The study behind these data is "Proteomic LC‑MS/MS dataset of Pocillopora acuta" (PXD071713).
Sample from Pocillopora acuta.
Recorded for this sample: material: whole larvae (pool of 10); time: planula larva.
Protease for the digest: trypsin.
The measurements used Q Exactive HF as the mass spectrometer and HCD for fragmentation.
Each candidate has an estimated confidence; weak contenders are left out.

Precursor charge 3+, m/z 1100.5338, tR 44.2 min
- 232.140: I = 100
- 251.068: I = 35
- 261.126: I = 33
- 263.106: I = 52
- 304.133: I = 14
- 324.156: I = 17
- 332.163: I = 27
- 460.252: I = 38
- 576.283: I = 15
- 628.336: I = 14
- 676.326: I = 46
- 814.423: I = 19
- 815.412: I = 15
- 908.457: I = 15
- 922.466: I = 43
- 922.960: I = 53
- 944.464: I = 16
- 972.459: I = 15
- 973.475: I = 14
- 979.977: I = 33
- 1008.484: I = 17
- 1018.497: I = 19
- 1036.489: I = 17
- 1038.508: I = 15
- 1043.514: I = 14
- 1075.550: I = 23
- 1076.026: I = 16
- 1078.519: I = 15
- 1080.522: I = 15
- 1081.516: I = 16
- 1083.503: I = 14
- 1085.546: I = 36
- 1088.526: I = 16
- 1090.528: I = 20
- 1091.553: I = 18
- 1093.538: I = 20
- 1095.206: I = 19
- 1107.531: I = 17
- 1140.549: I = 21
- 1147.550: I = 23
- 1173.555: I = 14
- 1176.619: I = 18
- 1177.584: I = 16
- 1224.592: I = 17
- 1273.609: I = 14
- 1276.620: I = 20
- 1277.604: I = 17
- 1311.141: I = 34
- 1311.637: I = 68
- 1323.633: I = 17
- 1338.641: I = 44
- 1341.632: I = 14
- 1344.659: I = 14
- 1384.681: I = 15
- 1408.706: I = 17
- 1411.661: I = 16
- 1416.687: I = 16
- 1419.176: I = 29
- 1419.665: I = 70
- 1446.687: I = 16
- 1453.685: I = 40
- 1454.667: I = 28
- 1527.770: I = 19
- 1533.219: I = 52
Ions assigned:
232.14	y2 +GR
460.25	y4 +LD
676.33	y6 +TD
1018.50	y9 +LND
1147.55	y10 +E
1446.69	y13 +AVE
922.47	y16²⁺ +IQR
979.98	y17²⁺ +D
1173.56	y21²⁺
1273.61	y23²⁺ +TV
1338.64	b13
1453.69	b14 +D
1075.55	b20²⁺
1311.14	b24²⁺
1419.18	b26²⁺ +TD
1533.22	b28²⁺ +LD
1107.53	y20-H2O²⁺
1416.69	y26-NH3²⁺
1093.54	precursor-H2O³⁺
922.96	y16²⁺ M+1
1311.64	b24²⁺ M+1
ID: SRGFGFVTVNSADDIQRAVEELNDTDLDGR with an M+3 precursor, probability 0.90
Backbone bonds with an ion: 10 of 29
Precursor neutral mass: 3298.580 Da (M+3 peak)
Order not shown by the fragments: S1-V7, T8-V9, N10-D13, I15-R17, A18-E20, L22-D24, T25-D26, L27-D28, G29-R30